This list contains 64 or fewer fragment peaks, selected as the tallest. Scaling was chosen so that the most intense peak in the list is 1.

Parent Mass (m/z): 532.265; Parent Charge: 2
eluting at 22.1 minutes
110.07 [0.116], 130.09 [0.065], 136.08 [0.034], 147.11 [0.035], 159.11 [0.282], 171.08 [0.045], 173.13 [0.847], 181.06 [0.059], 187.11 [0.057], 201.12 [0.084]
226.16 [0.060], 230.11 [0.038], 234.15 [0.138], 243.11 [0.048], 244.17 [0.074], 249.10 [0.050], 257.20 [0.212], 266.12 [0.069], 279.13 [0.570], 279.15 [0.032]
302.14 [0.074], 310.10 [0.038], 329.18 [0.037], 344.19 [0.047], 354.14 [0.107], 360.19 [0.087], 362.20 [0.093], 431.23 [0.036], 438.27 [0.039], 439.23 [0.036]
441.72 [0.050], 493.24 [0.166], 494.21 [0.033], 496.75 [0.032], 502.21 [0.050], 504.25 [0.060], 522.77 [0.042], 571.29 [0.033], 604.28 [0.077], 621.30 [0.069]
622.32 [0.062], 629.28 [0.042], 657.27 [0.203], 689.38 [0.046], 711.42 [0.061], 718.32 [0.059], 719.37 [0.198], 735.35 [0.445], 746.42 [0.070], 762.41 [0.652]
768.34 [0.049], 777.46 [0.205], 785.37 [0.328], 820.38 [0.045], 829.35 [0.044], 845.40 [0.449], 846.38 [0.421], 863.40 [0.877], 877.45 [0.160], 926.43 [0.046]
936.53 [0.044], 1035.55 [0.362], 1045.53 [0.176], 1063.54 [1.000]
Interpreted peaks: 147.11 y1 +K | 234.15 y2 +S | 362.20 y3 +Q | 493.24 y4 +M | 621.30 y5 +Q | 735.35 y6 +N | 863.40 y7 +Q | 201.12 b2 +SI | 329.18 b3 +Q | 571.29 b5 +NQ | 130.09 y1-NH3 | 344.19 y3-H2O | 604.28 y5-NH3 | 718.32 y6-NH3 | 845.40 y7-H2O | 846.38 y7-NH3 | 173.13 a2 | 502.21 internal QNQM
Interpretation: SIQNQMQSK 0.99
PTMs: none
Explained intensity: 39%
Bond coverage: 7 of 8
From protein: CDC42 small effector protein 2 (CDC42SE2, Q9NRR3)
Residues whose order the peaks leave open: S1-I2
Likely co-fragmented peptide: HQNNYKPY (2+, m/z 532.25): 266.12 b2 | 279.13 y2 | 494.21 b4 | 657.27 b5 | 785.37 b6 | 926.43 y7

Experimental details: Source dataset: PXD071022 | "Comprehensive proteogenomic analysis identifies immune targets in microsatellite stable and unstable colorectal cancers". The sample under study is from Homo sapiens. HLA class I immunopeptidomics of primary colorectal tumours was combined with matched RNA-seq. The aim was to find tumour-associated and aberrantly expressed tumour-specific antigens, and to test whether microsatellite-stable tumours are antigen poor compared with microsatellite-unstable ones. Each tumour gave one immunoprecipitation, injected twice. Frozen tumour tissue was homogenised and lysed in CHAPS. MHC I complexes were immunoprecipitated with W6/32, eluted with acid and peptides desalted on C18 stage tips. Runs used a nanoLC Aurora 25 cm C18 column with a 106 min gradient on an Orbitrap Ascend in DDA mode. Conditions of this sample: material: primary tumor tissue (colon); clinical group: colorectal adenocarcinoma; extract: HLA class I peptides (W6/32 immunoprecipitation). The peptides went into the measurement without being digested by a protease. Instrument = Orbitrap Ascend.